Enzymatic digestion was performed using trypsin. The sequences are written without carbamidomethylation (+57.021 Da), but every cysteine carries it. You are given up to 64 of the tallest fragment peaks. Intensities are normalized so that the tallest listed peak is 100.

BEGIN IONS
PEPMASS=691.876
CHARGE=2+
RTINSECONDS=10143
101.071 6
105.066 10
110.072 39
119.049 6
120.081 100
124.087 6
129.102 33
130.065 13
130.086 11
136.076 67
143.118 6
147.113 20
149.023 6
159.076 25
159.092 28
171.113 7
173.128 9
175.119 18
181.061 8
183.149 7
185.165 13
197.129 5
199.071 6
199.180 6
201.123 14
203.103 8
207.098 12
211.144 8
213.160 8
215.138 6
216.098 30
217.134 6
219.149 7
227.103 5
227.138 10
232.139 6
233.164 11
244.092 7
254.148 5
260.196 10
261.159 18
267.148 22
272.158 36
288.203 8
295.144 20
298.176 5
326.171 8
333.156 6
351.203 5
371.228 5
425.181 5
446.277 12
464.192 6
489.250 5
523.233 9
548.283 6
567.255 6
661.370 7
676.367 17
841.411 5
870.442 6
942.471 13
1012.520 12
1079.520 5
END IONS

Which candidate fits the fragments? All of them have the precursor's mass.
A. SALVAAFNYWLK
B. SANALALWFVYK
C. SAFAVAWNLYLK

A. Looking at matched b and y ions, we get 8 for A, 2 for B and 3 for C.

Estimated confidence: 99%
Fragment ions: 120.081 -> imm. F | 136.076 -> imm. Y | 272.158 -> b(3) | 129.102 -> y(1)-H2O | 159.092 -> imm. W | 159.076 -> b(2) | 147.113 -> y(1) | 446.277 -> y(3) | 1012.520 -> y(8) | 130.086 -> y(1)-NH3 | 260.196 -> y(2) | 333.156 -> int(AFN) | 870.442 -> y(6) | 464.192 -> int(NYW) | 254.148 -> b(3)-H2O | 425.181 -> int(FNY) | 371.228 -> b(4)